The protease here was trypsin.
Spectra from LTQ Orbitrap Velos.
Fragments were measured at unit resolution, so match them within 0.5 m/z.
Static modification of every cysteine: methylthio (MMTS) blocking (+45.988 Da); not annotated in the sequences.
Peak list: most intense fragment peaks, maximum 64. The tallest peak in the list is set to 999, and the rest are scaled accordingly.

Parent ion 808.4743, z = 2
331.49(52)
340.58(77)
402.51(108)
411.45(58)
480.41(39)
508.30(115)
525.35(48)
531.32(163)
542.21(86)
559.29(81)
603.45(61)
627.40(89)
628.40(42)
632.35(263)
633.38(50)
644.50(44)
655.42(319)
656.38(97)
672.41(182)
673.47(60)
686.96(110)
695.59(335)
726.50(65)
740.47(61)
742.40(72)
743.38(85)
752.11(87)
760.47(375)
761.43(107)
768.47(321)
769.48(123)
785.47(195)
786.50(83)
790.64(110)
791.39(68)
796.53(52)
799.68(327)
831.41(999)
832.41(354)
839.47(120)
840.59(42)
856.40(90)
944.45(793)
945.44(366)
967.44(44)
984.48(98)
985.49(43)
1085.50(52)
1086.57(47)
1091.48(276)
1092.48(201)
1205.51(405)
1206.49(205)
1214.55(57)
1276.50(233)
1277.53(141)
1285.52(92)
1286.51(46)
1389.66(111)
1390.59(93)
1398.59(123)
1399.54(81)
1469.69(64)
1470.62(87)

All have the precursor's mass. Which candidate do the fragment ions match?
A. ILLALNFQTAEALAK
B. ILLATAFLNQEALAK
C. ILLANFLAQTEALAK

ILLANFLAQTEALAK, option C. b and y ions with a match: 19 for A, 16 for B and 26 for C.

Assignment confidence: almost certain
Ions assigned: y_8 at 831.41; y_9 at 944.45; y_11 at 1205.51; y_7 at 760.47; y_9 isotope at 945.44; y_8 isotope at 832.41; y_13^2 at 695.59; p-H2O^2 at 799.68; b_7-NH3 at 768.47; b_6-NH3 at 655.42; y_10 at 1091.48; y_6 at 632.35; y_12 at 1276.50; y_11 isotope at 1206.49; y_10 isotope at 1092.48; b_7 at 785.47; b_6 at 672.41; y_5 at 531.32; y_12 isotope at 1277.53; b_7-NH3 isotope at 769.48; b_13 at 1398.59; b_8-NH3 at 839.47; b_5-NH3 at 508.30; y_13 at 1389.66; y_7 isotope at 761.43; b_9 at 984.48; b_6-NH3 isotope at 656.38; y_13 isotope at 1390.59; b_12 at 1285.52; b_8 at 856.40; y_14^2 at 752.11; b_7 isotope at 786.50; b_13 isotope at 1399.54; y_7-H2O at 742.40; b_14 at 1469.69; y_11^2 at 603.45; b_6 isotope at 673.47; b_4 at 411.45; b_11 at 1214.55; b_10 at 1085.50; y_6 isotope at 633.38; b_5 at 525.35; b_12 isotope at 1286.51; b_9-NH3 at 967.44; a_6 at 644.50; b_9 isotope at 985.49; b_8-NH3 isotope at 840.59